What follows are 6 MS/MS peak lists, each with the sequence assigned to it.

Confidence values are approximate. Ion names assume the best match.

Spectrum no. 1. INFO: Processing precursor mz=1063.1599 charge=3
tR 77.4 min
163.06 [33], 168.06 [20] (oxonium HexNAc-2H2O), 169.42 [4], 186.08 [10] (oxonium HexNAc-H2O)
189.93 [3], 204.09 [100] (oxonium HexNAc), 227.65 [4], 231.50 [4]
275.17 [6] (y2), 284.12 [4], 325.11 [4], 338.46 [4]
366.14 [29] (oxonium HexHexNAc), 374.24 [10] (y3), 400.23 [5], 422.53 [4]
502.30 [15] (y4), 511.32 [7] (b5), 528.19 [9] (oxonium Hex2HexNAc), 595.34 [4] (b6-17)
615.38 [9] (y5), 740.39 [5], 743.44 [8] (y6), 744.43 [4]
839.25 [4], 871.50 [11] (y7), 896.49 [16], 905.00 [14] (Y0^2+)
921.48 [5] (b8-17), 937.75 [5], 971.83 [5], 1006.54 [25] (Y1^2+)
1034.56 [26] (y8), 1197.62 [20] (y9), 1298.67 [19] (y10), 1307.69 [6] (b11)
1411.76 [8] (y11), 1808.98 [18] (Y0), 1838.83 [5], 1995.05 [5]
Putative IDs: {"GLLN[+1378.4757]LTYYQQIQVQK": "90%"}
Mass error: -0.3 ppm
Matched intensity: 76%
Bonds covered: 10 of 14

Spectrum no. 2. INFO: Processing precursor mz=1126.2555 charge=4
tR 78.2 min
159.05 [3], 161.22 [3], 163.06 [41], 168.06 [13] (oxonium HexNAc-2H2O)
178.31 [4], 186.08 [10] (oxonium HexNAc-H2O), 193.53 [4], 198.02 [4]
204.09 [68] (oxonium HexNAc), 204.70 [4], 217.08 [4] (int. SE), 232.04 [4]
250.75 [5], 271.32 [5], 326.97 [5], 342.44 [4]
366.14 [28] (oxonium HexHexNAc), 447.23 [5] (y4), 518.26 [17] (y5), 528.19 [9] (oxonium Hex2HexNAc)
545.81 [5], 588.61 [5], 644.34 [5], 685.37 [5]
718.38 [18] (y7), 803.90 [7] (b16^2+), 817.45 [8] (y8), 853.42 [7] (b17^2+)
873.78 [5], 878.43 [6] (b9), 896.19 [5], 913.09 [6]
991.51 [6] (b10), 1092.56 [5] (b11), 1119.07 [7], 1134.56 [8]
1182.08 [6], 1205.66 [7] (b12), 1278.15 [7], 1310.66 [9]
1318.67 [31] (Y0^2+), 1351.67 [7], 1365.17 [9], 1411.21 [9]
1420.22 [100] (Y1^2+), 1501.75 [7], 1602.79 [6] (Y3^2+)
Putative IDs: {"LGDGLGHVELTLSEGQVN[+1864.6342]VSIAQSGR as its M+1 isotope": "90%"}
Matched intensity: 65%
Bonds covered: 10 of 25

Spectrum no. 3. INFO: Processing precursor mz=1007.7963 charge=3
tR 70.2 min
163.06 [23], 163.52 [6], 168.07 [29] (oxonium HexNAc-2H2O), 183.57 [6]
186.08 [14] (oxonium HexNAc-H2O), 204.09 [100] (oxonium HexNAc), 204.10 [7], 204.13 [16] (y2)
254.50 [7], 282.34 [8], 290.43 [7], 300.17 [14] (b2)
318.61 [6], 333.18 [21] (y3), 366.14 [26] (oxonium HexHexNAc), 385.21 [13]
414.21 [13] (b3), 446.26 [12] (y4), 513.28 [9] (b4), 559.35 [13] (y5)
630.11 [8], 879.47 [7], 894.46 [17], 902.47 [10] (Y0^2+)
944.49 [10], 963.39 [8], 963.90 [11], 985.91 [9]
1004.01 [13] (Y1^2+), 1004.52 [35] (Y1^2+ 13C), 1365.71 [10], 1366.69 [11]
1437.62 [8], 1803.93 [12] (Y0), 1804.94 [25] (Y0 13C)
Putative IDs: {"LWNVETN[+1216.4229]TSTVLIEGK as its M+1 isotope": "90%"}
Matched intensity: 67%
Bonds covered: 7 of 15

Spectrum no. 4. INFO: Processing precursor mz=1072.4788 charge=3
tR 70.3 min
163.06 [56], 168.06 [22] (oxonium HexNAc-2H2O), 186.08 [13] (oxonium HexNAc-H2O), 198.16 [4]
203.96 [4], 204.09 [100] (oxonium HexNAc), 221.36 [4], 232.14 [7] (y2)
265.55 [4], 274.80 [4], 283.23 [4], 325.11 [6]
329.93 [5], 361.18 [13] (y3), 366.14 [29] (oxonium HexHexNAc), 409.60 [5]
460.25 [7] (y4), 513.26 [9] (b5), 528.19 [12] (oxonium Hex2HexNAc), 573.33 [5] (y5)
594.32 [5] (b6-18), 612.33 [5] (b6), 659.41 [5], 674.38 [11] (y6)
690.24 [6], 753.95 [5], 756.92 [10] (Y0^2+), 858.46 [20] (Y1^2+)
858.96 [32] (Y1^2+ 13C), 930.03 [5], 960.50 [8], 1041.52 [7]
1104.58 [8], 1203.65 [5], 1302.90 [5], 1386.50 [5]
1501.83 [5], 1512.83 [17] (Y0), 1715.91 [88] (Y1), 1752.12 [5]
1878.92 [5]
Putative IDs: {"VDGQLVN[+1702.5813]LTLVEGR": "90%"}
Mass error: +0.8 ppm
Matched intensity: 71%
Bonds covered: 7 of 13

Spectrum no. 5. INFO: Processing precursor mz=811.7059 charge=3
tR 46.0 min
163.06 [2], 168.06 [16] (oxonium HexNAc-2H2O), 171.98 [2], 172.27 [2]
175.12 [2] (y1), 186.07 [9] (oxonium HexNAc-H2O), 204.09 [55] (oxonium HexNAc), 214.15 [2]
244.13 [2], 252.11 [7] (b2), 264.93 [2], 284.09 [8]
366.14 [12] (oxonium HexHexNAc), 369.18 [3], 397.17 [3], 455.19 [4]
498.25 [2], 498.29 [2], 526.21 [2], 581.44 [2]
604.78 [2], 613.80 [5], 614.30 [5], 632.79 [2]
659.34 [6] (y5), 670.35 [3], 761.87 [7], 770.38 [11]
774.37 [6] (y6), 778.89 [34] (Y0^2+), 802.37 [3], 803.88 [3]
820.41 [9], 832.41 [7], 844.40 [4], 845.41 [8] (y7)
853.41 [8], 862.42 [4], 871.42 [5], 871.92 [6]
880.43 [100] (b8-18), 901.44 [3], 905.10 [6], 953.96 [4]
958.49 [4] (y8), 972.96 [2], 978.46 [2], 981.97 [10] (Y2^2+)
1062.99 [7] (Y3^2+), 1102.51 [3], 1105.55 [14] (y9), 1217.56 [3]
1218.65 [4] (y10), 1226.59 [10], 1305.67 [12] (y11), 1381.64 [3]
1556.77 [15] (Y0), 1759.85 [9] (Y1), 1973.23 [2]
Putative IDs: {"NHSIFLADINQER with an N-glycan of about 876 Da, composition not settled": "90%"}

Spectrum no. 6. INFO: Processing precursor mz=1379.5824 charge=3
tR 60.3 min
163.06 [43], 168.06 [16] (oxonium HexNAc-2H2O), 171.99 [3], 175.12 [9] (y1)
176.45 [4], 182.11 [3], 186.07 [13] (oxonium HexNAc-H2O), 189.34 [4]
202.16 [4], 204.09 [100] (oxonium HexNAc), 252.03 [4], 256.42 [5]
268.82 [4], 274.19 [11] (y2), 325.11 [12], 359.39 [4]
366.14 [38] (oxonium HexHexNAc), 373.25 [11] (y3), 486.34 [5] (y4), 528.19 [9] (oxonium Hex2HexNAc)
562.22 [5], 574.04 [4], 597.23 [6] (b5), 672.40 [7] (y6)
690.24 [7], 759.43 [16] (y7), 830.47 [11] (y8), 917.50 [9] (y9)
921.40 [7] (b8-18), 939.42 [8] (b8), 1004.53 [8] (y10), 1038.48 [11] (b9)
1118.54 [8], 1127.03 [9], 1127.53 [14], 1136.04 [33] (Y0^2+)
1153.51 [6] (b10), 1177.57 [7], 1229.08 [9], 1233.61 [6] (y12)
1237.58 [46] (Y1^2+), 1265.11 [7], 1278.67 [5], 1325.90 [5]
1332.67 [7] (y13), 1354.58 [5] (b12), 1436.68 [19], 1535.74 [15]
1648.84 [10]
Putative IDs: {"YTC[+57.0215]TAQTIVDN[+1864.6342]SSASADLVVR as its M+1 isotope": "90%"}
Matched intensity: 65%
Bonds covered: 13 of 20

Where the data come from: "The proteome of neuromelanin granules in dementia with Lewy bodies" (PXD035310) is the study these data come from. This sample is of Homo sapiens origin. Proteins were cut into peptides with trypsin. These are HCD spectra acquired on Orbitrap Fusion Lumos.